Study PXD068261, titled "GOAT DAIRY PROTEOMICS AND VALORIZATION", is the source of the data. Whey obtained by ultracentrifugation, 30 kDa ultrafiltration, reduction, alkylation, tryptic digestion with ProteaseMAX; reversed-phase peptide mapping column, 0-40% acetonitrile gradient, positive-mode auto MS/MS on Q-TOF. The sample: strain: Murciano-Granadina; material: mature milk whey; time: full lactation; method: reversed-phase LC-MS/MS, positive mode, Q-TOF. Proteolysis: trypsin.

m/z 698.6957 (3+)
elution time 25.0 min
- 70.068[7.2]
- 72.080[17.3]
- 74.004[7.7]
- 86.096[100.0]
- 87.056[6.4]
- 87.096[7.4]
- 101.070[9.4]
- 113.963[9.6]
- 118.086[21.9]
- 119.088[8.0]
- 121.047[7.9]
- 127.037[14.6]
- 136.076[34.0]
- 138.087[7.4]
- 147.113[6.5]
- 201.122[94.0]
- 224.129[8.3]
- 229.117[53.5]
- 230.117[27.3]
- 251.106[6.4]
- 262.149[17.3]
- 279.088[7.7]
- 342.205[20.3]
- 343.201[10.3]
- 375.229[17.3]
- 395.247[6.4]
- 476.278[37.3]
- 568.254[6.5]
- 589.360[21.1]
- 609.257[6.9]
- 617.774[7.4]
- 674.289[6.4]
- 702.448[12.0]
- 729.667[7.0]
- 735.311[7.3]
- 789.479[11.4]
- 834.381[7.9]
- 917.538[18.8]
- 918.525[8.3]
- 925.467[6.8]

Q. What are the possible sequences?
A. {"DLLDDYVNTQGASLLTLSR": 0.99}

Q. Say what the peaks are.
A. 72.080 = imm V | 86.096 = imm L/I | 87.056 = imm N | 101.070 = imm Q | 136.076 = imm Y | 201.122 = a2 | 229.117 = b2 | 262.149 = y2 | 342.205 = b3 | 375.229 = y3 | 395.247 = y7^2+ | 476.278 = y4 | 589.360 = y5 | 702.448 = y6 | 735.311 = b6 | 789.479 = y7 | 834.381 = b7 | 917.538 = y9

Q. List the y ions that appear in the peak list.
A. y2, y3, y4, y5, y6, y7 and y9.

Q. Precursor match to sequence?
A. The theoretical value, m/z 698.6953, yields a relative error of +0.6 ppm.

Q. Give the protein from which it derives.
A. Plasminogen (PLG, Q7M323), residues 1 to 19.

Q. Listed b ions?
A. b2, b3, b6 and b7.